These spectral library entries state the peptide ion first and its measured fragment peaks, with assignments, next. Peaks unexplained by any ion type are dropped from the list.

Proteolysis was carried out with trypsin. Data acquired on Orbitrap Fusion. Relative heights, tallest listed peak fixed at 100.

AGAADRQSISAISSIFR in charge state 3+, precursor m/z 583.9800
159.076 5 internal SA
173.128 5 internal SI-CO
175.117 7 y1
200.101 5 b3
201.122 9 internal SI
322.184 6 y2
370.175 6 b8-H2O(2+)
379.184 5 b8(2+)
435.268 6 y3
435.722 6 b9(2+)
470.235 15 b10-H2O(2+)
479.239 10 b10(2+)
522.303 26 y4
540.810 5 y10(2+)
591.326 5 y5-H2O
609.335 100 y5
670.333 6 b7
722.420 41 y6
739.347 14 b8-H2O
740.391 14 y13(2+)
757.359 27 b8
775.914 13 y14(2+)
793.455 27 y7
811.428 10 y15(2+)
839.948 8 y16(2+)
842.445 6 a9
853.410 8 b9-NH3
870.444 16 b9
880.488 67 y8
957.478 8 b10
1028.511 29 b11
Confidence: near certain

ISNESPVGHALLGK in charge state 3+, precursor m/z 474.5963
129.102 24 y1-H2O
130.086 7 y1-NH3
147.112 12 y1
173.128 36 a2
186.123 8 y2-H2O
201.123 22 b2
202.082 28 internal SN
204.134 30 y2
216.097 9 internal NE-CO
226.082 8 internal NE-H2O
244.092 27 internal NE
313.113 7 internal SNE-H2O
317.218 17 y3
331.124 26 internal SNE
348.213 5 y7(2+)
379.209 5 internal GHAL
418.157 8 internal SNES
430.302 9 y4
446.274 60 y9(2+)
462.246 6 internal PVGHA
480.784 6 y10-H2O(2+)
489.790 50 y10(2+)
501.339 15 y5
545.306 18 y11-H2O(2+)
554.310 10 y11(2+)
575.329 10 internal PVGHAL
602.818 9 y12-NH3(2+)
611.332 17 y12(2+)
638.397 10 y6
645.843 14 y13-H2O(2+)
654.849 62 y13(2+)
695.419 46 y7
794.487 15 y8
891.539 100 y9
978.571 43 y10
992.479 7 b10
1105.560 10 b11
1107.604 9 y11
Confidence: near certain

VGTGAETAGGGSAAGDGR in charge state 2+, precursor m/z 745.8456
129.102 6 a2
232.140 30 y2
287.132 11 internal GTGA
368.193 10 b5-H2O
386.205 35 b5
497.233 16 b6-H2O
515.239 9 b6
658.798 8 y16-H2O(2+)
667.800 8 y16(2+)
669.320 16 b8-H2O
687.321 14 b8
690.315 20 y8
726.341 8 b9-H2O
736.840 28 prec-H2O(2+)
804.357 100 y10
875.396 72 y11
976.439 58 y12
1105.484 29 y13
1176.528 8 y14
Confidence: near certain

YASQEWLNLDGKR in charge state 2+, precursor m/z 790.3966
136.075 55 Imm-Y
175.118 35 y1
201.123 49 internal LD-CO
207.112 41 a2
216.097 32 internal SQ
229.118 29 internal LD
235.107 44 b2
258.110 11 internal QE
322.140 15 b3
345.141 25 internal SQE
360.236 48 y3
475.261 24 y4
579.238 23 b5
588.341 20 y5
629.828 22 y10(2+)
673.346 62 y11(2+)
673.847 64 y11(2+) isotope
702.388 83 y6
708.866 27 y12(2+)
815.471 79 y7
1001.550 100 y8
1130.589 66 y9
1345.692 23 y11
Confidence: near certain